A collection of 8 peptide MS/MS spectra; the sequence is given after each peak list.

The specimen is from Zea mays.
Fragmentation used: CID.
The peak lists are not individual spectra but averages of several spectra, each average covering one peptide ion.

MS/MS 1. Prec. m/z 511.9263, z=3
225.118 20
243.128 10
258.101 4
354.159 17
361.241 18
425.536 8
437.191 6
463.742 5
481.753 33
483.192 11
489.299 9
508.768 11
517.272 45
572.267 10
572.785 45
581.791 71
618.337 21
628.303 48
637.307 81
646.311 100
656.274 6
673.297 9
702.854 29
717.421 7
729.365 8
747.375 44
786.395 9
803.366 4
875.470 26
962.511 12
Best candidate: ELEEASKEEQLTK, 99%
Ion assignments: 225.118 -> b2-H2O | 243.128 -> b2 | 258.101 -> int EQ | 354.159 -> b3-H2O | 361.241 -> y3 | 481.753 -> y8²⁺ | 489.299 -> y4 | 517.272 -> y9²⁺ | 572.785 -> y10-H2O²⁺ | 581.791 -> y10²⁺ | 618.337 -> y5 | 637.307 -> y11-H2O²⁺ | 646.311 -> y11²⁺ | 702.854 -> y12²⁺ | 729.365 -> y6-H2O | 747.375 -> y6 | 875.470 -> y7 | 962.511 -> y8

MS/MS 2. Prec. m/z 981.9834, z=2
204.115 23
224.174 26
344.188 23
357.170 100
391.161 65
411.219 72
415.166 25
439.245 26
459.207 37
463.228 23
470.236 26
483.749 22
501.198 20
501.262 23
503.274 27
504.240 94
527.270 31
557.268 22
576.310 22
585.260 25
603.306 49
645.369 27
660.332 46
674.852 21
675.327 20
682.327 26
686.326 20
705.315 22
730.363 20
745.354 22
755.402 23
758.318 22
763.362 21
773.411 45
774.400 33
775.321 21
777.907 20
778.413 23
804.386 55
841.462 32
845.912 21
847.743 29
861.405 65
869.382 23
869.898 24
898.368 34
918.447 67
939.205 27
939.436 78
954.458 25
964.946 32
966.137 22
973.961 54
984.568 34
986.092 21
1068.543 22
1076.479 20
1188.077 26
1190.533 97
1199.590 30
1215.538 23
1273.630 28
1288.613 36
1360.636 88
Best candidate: GALDFVGINHYTTYYTK, 99%
Ion assignments: 357.170 -> b4 | 411.219 -> y3 | 415.166 -> int NHY | 504.240 -> b5 | 603.306 -> b6 | 660.332 -> b7 | 675.327 -> y5 | 686.326 -> b13-H2O²⁺ | 730.363 -> y12²⁺ | 755.402 -> b8-H2O | 773.411 -> b8 | 861.405 -> y14²⁺ | 939.436 -> y7 | 1190.533 -> y9 | 1288.613 -> b12 | 1360.636 -> y11

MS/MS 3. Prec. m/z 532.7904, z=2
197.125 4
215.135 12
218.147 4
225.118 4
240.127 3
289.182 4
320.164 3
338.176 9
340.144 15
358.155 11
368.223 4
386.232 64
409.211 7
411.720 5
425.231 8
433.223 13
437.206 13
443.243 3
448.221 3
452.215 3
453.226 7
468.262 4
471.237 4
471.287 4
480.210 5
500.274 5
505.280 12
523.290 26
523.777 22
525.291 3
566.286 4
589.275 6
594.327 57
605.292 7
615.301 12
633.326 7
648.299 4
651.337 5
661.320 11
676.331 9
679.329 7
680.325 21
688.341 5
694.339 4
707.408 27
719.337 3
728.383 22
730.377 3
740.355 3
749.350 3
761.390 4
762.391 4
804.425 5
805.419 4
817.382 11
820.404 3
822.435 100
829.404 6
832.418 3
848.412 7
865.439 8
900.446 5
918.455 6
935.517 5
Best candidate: EIDIAHPAAK, 99%
Ion assignments: 215.135 -> a2 | 218.147 -> y2 | 225.118 -> b2-H2O | 240.127 -> int PAA | 289.182 -> y3 | 340.144 -> b3-H2O | 358.155 -> b3 | 368.223 -> y4-H2O | 386.232 -> y4 | 411.720 -> y8²⁺ | 437.206 -> int DIAH | 443.243 -> a4 | 453.226 -> b4-H2O | 468.262 -> y9²⁺ | 471.237 -> b4 | 523.290 -> y5 | 523.777 -> precursor-H2O²⁺ | 594.327 -> y6 | 651.337 -> a6 | 661.320 -> b6-H2O | 679.329 -> b6 | 707.408 -> y7 | 804.425 -> y8-H2O | 805.419 -> y8-H2O isotope | 822.435 -> y8 | 829.404 -> b8-H2O | 900.446 -> b9-H2O | 918.455 -> b9 | 935.517 -> y9

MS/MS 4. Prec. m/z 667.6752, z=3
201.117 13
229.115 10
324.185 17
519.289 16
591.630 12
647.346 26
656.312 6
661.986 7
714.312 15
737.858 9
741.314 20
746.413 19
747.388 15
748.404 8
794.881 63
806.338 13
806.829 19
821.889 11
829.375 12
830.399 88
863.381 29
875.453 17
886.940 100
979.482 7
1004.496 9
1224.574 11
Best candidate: EVLAGGHLGYEEVQC(cam)VLK, 99%
Ion assignments: 229.115 -> b2 | 519.289 -> y4 | 591.630 -> y16³⁺ | 647.346 -> y5 | 661.986 -> precursor-NH3³⁺ | 737.858 -> y12²⁺ | 746.413 -> y6 | 794.881 -> y14²⁺ | 830.399 -> y15²⁺ | 875.453 -> y7 | 886.940 -> y16²⁺ | 979.482 -> b10-H2O | 1004.496 -> y8 | 1224.574 -> y10

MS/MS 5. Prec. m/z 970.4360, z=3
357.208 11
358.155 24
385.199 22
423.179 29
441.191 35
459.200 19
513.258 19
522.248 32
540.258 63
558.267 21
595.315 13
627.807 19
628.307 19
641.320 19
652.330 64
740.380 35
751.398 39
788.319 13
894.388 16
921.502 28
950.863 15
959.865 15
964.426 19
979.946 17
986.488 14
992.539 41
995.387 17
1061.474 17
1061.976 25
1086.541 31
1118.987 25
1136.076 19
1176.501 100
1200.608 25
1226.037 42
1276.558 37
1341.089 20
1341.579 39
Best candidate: EVETVDDYDEYC(cam)HYVAGLVGYGLSR, 99%
Ion assignments: 358.155 -> b3 | 441.191 -> b4-H2O | 459.200 -> b4 | 540.258 -> b5-H2O | 558.267 -> b5 | 595.315 -> y5 | 652.330 -> y6 | 751.398 -> y7 | 788.319 -> b7 | 894.388 -> y23³⁺ | 921.502 -> y9 | 964.426 -> precursor-H2O³⁺ | 979.946 -> y17²⁺ | 992.539 -> y10 | 1061.474 -> y18²⁺ | 1061.976 -> y18²⁺ isotope | 1118.987 -> y19²⁺ | 1176.501 -> y20²⁺ | 1226.037 -> y21²⁺ | 1276.558 -> y22²⁺ | 1341.089 -> y23²⁺ | 1341.579 -> y23²⁺ isotope

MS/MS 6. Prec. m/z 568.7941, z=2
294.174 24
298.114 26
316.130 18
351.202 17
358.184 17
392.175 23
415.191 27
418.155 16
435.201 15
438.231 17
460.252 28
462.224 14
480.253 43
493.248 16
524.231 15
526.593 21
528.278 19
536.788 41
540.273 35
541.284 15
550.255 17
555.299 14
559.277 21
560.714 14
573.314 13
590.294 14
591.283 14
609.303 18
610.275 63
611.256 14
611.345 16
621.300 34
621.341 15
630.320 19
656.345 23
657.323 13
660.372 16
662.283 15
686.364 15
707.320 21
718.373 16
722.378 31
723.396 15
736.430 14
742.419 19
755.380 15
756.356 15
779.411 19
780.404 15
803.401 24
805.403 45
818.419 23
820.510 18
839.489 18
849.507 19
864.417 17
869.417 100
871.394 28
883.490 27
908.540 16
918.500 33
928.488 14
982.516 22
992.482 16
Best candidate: GPIM(ox)IEWFK, 99%
Ion assignments: 294.174 -> y2 | 351.202 -> b4-CH4SO | 415.191 -> b4 | 435.201 -> y6²⁺ | 480.253 -> y3 | 528.278 -> b5 | 536.788 -> precursor-CH4SO²⁺ | 540.273 -> y8²⁺ | 591.283 -> y4-H2O | 609.303 -> y4 | 657.323 -> b6 | 722.378 -> y5 | 805.403 -> y6-CH4SO | 869.417 -> y6 | 918.500 -> y7-CH4SO | 982.516 -> y7

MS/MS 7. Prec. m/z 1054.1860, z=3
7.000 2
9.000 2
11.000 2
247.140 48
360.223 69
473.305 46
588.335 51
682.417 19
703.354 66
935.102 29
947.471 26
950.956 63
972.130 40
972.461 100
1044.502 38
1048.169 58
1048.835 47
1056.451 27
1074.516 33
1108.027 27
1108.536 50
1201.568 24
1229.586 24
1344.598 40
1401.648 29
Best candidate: FVIIDDGWQSVATDTNESAGEDKPPLLSR, 90%
Ion assignments: 247.140 -> b2 | 360.223 -> b3 | 473.305 -> b4 | 588.335 -> b5 | 682.417 -> y6 | 703.354 -> b6 | 950.956 -> y18²⁺ | 972.130 -> y27³⁺ | 972.461 -> y27³⁺ isotope | 1048.169 -> precursor-H2O³⁺ | 1074.516 -> b9 | 1108.027 -> y21²⁺ | 1108.536 -> y21²⁺ isotope | 1229.586 -> y23²⁺ | 1344.598 -> y25²⁺

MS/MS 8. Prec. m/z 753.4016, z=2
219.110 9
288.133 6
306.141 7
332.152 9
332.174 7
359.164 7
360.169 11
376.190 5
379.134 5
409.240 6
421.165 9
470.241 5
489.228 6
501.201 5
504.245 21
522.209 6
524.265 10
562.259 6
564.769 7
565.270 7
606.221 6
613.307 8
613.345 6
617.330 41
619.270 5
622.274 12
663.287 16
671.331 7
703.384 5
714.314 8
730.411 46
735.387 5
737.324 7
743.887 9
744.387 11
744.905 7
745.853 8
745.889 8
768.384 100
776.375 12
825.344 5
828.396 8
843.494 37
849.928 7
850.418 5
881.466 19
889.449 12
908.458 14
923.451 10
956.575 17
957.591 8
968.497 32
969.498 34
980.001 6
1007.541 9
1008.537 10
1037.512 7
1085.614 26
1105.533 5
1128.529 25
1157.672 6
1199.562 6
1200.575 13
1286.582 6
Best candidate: GEYAELLLIQSNR, 99%
Ion assignments: 359.164 -> y3-NH3 | 376.190 -> y3 | 421.165 -> b4 | 504.245 -> y4 | 617.330 -> y5 | 663.287 -> b6 | 730.411 -> y6 | 744.387 -> precursor-H2O²⁺ | 776.375 -> b7 | 843.494 -> y7 | 889.449 -> b8 | 956.575 -> y8 | 957.591 -> y8 isotope | 1085.614 -> y9